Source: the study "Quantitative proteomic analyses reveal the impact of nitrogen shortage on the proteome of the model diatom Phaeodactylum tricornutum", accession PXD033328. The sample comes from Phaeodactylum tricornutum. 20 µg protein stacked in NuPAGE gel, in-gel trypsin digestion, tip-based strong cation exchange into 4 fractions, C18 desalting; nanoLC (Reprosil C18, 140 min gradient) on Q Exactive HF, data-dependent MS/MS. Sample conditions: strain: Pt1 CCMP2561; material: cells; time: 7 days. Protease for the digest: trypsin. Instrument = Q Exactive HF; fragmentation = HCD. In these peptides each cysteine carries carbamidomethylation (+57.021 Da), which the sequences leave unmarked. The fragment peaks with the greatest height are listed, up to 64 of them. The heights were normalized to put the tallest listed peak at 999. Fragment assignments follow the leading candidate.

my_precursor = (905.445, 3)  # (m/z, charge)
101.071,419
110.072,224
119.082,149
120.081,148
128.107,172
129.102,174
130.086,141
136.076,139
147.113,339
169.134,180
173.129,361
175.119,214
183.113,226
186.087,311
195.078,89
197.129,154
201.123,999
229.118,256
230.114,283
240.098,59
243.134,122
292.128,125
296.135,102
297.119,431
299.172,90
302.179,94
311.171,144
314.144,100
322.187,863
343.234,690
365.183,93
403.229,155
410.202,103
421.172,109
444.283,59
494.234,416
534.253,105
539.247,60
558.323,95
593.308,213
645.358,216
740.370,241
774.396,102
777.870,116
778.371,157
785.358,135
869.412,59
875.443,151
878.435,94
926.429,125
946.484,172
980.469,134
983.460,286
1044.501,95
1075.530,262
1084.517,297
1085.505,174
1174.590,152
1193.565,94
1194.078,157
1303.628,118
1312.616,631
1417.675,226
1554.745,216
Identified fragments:
147.113 y1 +K
946.484 y10
1075.530 y11 +E
1174.590 y12 +V
1303.628 y13 +E
1417.675 y14 +N
1554.745 y15 +H
777.870 y15^2
1044.501 y19^2
1193.565 y22^2 +GQL
201.123 b2 +VT
129.102 y1-H2O
130.086 y1-NH3
183.113 b2-H2O
311.171 b3-H2O
173.129 a2
299.172 int(GQL)
314.144 int(QGQ)
421.172 int(EYQ)
494.234 int(IHNE)
534.253 int(QLEY)
101.071 Q immonium
110.072 H immonium
136.076 Y immonium
778.371 y15^2 13C
Peptide matches:
#1 VTQGQLEYQIHNEVEGTESGGTPLK	90%
Calculated mass: 2713.3195 Da
Protein match: TehB/YeaR-like domain-containing protein (PHATRDRAFT_46343, B7G0W5)
Position in protein: 103-127
Species: Phaeodactylum tricornutum
Measured neutral mass: 2713.313 Da
Order not shown by the fragments: V1-T2, G4-L6, E7-I10, G16-L24